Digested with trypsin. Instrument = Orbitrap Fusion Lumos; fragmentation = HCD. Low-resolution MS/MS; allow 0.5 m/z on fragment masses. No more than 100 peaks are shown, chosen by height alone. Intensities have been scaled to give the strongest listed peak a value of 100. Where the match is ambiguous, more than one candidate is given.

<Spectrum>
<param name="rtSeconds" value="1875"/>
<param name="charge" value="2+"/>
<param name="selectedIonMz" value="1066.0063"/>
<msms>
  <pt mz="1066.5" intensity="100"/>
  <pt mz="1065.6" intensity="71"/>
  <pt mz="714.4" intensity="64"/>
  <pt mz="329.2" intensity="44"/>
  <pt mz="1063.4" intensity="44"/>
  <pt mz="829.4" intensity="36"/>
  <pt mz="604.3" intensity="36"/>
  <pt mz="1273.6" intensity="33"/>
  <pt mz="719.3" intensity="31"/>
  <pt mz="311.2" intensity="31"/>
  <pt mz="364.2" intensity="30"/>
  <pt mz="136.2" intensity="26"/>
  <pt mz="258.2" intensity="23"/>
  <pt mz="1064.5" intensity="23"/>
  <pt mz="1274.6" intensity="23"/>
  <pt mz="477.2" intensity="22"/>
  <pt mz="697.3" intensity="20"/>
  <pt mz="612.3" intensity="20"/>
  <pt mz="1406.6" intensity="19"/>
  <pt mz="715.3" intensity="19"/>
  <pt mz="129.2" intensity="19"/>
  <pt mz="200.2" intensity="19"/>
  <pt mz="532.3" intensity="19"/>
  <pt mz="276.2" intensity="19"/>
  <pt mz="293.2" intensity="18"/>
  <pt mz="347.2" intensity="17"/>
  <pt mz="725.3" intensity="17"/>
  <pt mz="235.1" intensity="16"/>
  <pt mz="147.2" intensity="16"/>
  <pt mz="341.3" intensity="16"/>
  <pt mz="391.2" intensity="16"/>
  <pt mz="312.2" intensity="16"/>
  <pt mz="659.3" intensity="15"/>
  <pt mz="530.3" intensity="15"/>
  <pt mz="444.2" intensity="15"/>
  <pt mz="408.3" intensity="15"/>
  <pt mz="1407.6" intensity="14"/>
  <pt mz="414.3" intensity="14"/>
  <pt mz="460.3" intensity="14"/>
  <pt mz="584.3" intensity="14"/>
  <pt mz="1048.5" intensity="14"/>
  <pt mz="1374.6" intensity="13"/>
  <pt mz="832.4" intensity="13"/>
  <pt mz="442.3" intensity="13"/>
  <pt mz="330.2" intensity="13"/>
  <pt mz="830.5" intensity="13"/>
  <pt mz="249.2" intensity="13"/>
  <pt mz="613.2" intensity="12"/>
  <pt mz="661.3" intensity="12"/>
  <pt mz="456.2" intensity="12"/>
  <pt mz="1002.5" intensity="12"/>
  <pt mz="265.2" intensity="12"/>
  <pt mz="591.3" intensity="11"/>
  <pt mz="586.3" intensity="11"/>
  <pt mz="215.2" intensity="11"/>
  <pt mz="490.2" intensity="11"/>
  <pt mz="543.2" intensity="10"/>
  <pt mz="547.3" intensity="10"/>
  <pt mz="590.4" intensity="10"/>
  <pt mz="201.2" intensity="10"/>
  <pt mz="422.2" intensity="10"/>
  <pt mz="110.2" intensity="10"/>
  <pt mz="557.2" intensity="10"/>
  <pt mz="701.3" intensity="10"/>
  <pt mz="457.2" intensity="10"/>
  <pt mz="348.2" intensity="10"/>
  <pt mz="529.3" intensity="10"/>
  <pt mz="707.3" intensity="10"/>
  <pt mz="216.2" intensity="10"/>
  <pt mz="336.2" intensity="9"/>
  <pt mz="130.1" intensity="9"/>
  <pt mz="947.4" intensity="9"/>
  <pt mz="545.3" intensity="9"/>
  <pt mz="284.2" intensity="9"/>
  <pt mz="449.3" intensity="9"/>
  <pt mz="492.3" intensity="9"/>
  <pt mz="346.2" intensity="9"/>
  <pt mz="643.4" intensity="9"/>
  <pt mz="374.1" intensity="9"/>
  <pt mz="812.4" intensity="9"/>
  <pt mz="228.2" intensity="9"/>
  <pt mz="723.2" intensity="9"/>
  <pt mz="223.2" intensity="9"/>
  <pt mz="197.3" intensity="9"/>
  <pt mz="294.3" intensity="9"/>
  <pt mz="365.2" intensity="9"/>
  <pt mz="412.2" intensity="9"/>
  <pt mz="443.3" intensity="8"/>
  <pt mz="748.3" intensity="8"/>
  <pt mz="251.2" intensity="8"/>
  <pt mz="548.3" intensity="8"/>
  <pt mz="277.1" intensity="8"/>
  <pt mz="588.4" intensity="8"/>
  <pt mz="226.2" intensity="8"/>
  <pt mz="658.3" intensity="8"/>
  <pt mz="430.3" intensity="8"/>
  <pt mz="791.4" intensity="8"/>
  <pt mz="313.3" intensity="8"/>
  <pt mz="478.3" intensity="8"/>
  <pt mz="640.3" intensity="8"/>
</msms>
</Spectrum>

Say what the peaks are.
110.2,immonium H
129.2,y1-H2O+
136.2,immonium Y
147.2,y1+
249.2,b2+
276.2,y2+
346.2,b3+
347.2,y3+
442.3,y4-H2O+
460.3,y4+
584.3,a5+
588.4,y5+
612.3,b5+
659.3,y6+
697.3,a6+
707.3,b6-H2O+
725.3,b6+
1406.6,y12+
1407.6,y12+ iso1

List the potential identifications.
M[+15.9949]TPEHLPTEQYEAQLAEK
Reliability: very high, 99%

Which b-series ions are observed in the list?
b2, b3, b5 and b6.

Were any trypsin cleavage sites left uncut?
Zero missed sites.

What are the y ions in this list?
y1, y2, y3, y4, y5, y6 and y12.